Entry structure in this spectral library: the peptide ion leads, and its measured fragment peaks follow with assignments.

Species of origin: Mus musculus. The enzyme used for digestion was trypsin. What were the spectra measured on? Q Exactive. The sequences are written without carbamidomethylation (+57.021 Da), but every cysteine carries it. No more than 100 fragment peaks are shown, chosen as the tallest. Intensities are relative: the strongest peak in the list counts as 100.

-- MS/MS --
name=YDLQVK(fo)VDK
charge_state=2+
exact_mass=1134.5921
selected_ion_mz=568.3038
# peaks
(130.087 17) "y1-NH3"
(136.076 100) "imm. Y"
(136.081 4)
(147.113 28) "y1"
(155.082 4)
(157.133 49)
(175.107 3)
(175.119 6)
(178.053 4)
(185.092 5)
(185.128 21)
(201.124 8) "int. DL-CO"
(207.113 7)
(209.092 6)
(215.139 46)
(218.150 4)
(219.150 4)
(226.118 14)
(228.134 5) "int. QV"
(228.170 6) "int. VK(fo)-CO"
(229.119 5) "int. DL"
(233.092 32)
(242.150 28) "int. LQ"
(243.134 17)
(244.128 7) "y2-H2O"
(247.143 6)
(251.103 34) "a2"
(256.165 28) "int. VK(fo)"
(261.156 9)
(262.139 24) "y2"
(266.124 5)
(279.098 38) "b2"
(285.155 6)
(289.187 8)
(293.987 4)
(313.187 6)
(331.234 5)
(332.159 8)
(341.218 6) "int. LQV"
(361.208 22) "y3"
(367.197 8)
(384.224 18) "int. QVK(fo)"
(454.235 5)
(457.758 5)
(502.297 43)
(503.226 19)
(517.298 32) "y4"
(576.286 6)
(580.311 6)
(601.367 38)
(601.508 5)
(616.366 52) "y5"
(727.403 23) "y6-NH3"
(744.425 24) "y6"
(748.437 44)
(849.481 21)
(857.507 39) "y7"
(950.530 22)
(972.537 24) "y8"
Posterior probability: 0.90